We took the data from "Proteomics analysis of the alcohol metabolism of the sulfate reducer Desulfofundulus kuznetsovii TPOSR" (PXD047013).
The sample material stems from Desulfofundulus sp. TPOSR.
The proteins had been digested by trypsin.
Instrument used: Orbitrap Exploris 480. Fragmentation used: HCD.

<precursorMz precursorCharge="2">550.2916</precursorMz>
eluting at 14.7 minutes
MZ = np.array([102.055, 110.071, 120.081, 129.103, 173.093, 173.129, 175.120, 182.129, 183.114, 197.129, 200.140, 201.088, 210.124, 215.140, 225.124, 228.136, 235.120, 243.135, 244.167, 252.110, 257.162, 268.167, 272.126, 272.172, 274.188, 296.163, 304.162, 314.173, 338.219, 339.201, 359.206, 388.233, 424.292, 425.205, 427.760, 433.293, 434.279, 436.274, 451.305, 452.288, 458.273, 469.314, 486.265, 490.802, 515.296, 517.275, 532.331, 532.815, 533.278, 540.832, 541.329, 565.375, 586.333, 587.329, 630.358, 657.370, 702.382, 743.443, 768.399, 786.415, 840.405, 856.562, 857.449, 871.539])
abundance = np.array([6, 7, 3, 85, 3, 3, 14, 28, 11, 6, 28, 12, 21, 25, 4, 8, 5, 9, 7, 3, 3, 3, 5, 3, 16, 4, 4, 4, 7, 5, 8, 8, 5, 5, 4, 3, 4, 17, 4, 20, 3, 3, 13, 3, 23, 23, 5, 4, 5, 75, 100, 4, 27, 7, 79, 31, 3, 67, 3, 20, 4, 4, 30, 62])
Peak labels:
175.12: y1
272.17: y2
359.21: y3
458.27: y4
515.30: y5
586.33: y6
657.37: y7
786.42: y8
857.45: y9
243.14: b2
314.17: b3
768.40: y8-H2O
225.12: b2-H2O
296.16: b3-H2O
425.21: b4-H2O
102.06: a1
215.14: a2
272.13: AEA internal
Best candidate: ELAEAAGVSPR, very high
Calculated mass: 1098.5669 Da | Share of listed intensity explained: 22% | Cleavages seen: 9 of 10 | From protein: Replication restart protein PriA (priA, A0A1M6BQB5) | Residues: 150-160 | Precursor neutral mass: 1098.569 Da
Likely also present: QVKIIENVR (2+, m/z 549.84): b2 228.14, y2 274.19, y3 388.23, b4 469.31, y4 517.28, y5 630.36, y6 743.44, y7 871.54